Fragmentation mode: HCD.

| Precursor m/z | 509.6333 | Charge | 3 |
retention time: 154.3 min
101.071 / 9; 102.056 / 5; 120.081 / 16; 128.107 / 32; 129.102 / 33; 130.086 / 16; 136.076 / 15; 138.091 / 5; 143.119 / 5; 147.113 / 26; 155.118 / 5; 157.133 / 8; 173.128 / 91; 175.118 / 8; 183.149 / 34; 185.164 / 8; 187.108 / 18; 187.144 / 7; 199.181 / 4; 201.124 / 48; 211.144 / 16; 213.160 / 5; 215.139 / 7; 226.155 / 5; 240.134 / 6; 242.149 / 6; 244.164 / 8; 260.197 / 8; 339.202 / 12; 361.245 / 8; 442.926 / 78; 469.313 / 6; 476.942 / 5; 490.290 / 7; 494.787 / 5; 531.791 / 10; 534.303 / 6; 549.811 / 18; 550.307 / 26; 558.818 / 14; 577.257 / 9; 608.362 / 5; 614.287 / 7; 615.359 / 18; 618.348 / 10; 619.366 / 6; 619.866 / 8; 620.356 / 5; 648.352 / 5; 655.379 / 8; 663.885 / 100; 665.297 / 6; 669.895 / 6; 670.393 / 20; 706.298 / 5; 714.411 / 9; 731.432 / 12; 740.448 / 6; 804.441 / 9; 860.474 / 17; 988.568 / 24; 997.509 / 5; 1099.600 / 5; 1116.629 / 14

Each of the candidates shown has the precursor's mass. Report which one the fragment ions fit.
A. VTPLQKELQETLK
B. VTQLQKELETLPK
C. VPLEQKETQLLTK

Final answer: A, VTPLQKELQETLK. Compare the matched b and y ions: 15 for A, 5 for B and 3 for C.

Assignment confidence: high
Assigned peaks: {"immonium Q": 101.071, "immonium E": 102.056, "y1-H2O": 129.102, "y1-NH3": 130.086, "y1": 147.113, "a2": 173.128, "internal-PL-CO": 183.149, "internal-TL-CO": 187.144, "b2": 201.124, "internal-PL": 211.144, "internal-TL": 215.139, "internal-LQ": 242.149, "y2": 260.197, "internal-PLQ": 339.202, "y3": 361.245, "y11+++": 442.926, "y4": 490.290, "y8++": 494.787, "y9-H2O++": 549.811, "y9-NH3++": 550.307, "y9++": 558.818, "y10++": 615.359, "y5": 618.348, "y11-NH3++": 655.379, "y11++": 663.885, "y12++": 714.411, "y6": 731.432, "y7": 860.474, "y8": 988.568, "y9-NH3": 1099.600, "y9": 1116.629}